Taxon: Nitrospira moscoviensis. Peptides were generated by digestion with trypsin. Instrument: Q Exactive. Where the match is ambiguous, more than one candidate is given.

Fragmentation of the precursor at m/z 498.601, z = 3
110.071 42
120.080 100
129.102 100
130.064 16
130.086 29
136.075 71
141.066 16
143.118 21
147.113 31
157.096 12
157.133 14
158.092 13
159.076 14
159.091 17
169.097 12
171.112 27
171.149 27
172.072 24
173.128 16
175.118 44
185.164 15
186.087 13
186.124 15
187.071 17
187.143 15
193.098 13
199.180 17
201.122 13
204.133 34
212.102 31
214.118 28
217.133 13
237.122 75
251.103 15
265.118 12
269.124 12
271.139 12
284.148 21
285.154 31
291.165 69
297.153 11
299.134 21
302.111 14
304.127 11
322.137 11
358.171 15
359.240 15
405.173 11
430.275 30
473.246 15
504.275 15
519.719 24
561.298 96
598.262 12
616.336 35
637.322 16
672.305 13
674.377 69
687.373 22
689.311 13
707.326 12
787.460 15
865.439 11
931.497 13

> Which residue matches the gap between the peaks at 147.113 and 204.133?
Observed difference: 57.020. Matching residue: glycine (G). Residue mass: 57.021.

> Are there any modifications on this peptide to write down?
Negative.

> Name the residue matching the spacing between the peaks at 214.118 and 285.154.
The gap equals 71.036 and corresponds to alanine (A), which has a residue mass of 71.037.

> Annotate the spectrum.
y1-H2O+	129.102
y1-NH3+	130.086
immonium Y	136.075
y1+	147.113
a2+	186.124
y2+	204.133
b2+	214.118
int. GNV	271.139
b3+	285.154
y3+	291.165
int. TGY-H2O	304.127
int. TGY	322.137
int. GNVS	358.171
y5+	504.275
y6+	561.298
y7+	674.377
b7-H2O+	689.311
b7+	707.326
y8+	787.460

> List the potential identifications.
VNATGYTILGNVSGK (near certain)